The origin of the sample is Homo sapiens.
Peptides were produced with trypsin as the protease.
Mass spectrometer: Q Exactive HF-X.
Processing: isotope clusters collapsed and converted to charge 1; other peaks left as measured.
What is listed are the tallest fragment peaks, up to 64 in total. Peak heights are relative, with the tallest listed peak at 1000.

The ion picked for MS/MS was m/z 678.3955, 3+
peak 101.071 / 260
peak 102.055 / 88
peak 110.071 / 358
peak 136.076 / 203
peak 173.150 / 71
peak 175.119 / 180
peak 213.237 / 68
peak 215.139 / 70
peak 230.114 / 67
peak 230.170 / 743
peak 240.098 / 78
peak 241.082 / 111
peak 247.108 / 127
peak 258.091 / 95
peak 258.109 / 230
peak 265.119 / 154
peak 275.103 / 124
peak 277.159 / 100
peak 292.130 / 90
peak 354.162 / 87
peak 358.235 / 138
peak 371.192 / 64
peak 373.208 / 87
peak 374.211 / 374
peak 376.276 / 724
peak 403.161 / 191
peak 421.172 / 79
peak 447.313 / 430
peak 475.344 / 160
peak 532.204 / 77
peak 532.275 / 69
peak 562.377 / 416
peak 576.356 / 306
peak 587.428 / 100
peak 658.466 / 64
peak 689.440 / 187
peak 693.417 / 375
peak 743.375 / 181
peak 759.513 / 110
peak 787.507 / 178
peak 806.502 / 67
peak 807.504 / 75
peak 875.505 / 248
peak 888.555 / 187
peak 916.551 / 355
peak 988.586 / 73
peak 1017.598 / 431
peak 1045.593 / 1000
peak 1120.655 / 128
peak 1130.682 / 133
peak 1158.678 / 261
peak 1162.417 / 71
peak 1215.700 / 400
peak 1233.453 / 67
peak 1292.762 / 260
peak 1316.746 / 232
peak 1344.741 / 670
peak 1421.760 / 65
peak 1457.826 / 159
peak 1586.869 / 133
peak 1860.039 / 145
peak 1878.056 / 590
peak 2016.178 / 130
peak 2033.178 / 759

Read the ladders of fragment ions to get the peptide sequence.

The uncharged mass of the precursor at m/z 678.3955 (3+) is 2032.165 Da.

y ladder (C-terminus first), start = water + proton (19.018):
y1 376.276: +357.258 = K(+229.16)
y2 447.313: +71.037 = A
y3 576.356: +129.043 = E
y4 689.440: +113.084 = L/I
y? 875.505: +186.065 = perhaps W, or A + D, or E + G (order unknown)
y? 988.586: +113.081 = L/I
The last y ion falls 1044.59 short of MH+, which corresponds to residues not identified by this step

The b-ion series, read from the N-terminus, with a start of 1.007 (one proton):
b1 587.428: +586.421 = K(+229.16) with the terminal +229.16
b2 658.466: +71.038 = A
b3 787.507: +129.041 = E
b4 916.551: +129.044 = E
b5 1045.593: +129.042 = E
b6 1158.678: +113.085 = L/I
b7 1215.700: +57.022 = G
b8 1344.741: +129.041 = E
b9 1457.826: +113.085 = L/I
b10 1586.869: +129.043 = E
From the final b ion to the whole peptide (MH+ minus water): 428.29 = perhaps A + K(+229.16) (order unknown)

Matched peptide: [TMT6plex]-K[TMT6plex]AEEELGELEAK[TMT6plex]. Calculated mass: 2032.166 Da. Telling L from I takes more than these masses.

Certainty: almost certain
Peak annotations: {"immonium E": 102.055, "whole tag": 230.170, "y1": 376.276, "y2": 447.313, "y3": 576.356, "b1": 587.428, "b2": 658.466, "y4": 689.440, "a3": 759.513, "b3": 787.507, "y6": 875.505, "a4": 888.555, "b4": 916.551, "y7": 988.586, "a5": 1017.598, "b5": 1045.593, "a6": 1130.682, "b6": 1158.678, "b7": 1215.700, "a8": 1316.746, "b8": 1344.741, "b9": 1457.826, "b10": 1586.869, "precursor": 2033.178}